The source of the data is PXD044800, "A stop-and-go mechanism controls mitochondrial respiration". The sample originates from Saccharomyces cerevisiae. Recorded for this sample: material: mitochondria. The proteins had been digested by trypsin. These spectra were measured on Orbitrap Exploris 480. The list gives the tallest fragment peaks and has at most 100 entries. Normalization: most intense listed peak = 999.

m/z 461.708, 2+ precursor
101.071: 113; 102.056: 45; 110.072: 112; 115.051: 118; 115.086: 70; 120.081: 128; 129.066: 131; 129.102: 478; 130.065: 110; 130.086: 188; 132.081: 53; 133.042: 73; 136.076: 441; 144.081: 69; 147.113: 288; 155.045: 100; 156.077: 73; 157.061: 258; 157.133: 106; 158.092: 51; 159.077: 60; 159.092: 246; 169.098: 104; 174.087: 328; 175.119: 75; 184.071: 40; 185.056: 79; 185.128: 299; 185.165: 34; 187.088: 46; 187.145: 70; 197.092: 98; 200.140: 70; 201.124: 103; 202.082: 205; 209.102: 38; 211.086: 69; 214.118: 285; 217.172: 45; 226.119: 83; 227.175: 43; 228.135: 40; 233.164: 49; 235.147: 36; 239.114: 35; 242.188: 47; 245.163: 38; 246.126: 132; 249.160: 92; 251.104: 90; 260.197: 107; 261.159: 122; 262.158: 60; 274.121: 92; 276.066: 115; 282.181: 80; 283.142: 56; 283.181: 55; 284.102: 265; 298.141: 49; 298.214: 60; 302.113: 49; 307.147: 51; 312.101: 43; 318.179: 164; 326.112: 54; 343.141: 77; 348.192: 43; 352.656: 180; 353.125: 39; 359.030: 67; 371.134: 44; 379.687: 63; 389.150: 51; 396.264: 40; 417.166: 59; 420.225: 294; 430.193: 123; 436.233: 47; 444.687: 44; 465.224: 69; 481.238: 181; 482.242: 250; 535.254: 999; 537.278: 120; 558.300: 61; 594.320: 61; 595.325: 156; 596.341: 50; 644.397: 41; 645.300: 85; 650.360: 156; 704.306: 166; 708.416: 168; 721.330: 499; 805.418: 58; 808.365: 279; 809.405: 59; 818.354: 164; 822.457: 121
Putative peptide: NSWDC(+57.02)LK
Match confidence: 99%
Modified residues: carbamidomethylation on C5; Chemical formula: C39H59N11O13S; Theoretical neutral mass: 921.4015 Da; Explained intensity: 37%; Backbone bonds with an ion: 6 of 6; Protein match: Mitochondrial pyrimidine nucleotide transporter RIM2 (RIM2, P38127); Protein positions: 218-224
Interpreted peaks:
y1-H2O	129.10
y1-NH3	130.09
immonium C(cam)	133.04
y1	147.11
immonium W	159.09
a2	174.09
b2-H2O	184.07
b2-NH3	185.06
b2	202.08
y2-H2O	242.19
y2	260.20
y5-NH3++	352.66
b3-NH3	371.13
int(DC(+57.02)L)	389.15
y3	420.23
y4	535.25
y5-NH3	704.31
y5	721.33
y6	808.37